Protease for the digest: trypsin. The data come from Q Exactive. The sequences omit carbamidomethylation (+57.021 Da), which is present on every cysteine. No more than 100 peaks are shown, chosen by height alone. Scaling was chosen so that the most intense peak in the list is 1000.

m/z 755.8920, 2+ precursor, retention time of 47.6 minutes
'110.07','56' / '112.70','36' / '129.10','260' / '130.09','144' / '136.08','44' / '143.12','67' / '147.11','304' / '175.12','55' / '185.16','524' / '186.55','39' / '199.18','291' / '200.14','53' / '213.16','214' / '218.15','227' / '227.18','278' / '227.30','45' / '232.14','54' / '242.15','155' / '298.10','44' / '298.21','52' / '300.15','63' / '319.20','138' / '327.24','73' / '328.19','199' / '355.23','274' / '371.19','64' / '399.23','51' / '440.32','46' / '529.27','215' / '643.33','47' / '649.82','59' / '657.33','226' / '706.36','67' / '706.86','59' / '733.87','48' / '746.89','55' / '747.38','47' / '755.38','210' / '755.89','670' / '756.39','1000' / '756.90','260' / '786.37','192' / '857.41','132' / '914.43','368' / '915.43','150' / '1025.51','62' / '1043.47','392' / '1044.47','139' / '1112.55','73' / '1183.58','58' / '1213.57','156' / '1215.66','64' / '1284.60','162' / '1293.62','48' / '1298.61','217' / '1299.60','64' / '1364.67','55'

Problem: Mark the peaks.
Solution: 175.12 = y(1), 786.37 = y(7), 914.43 = y(8), 1043.47 = y(9), 1213.57 = y(11), 1284.60 = y(12), 227.18 = b(2), 298.21 = b(3), 355.23 = b(4), 199.18 = a(2), 327.24 = a(4), 746.89 = precursor-H2O 2+, 747.38 = precursor-NH3 2+, 755.89 = precursor 2+, 242.15 = IAG internal, 300.15 = GLE internal, 371.19 = LEQ internal, 756.39 = precursor 2+ 13C, 756.90 = precursor 2+ 13C2, 915.43 = y(8) 13C, 1044.47 = y(9) 13C

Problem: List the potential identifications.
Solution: LIAGLEQPDDGQVR
ID confidence: fairly high

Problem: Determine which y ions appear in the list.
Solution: y1, y7, y8, y9, y11 and y12.

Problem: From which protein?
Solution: ABC transporter related protein (Pden_4360, A1BA80), residues 54 to 67.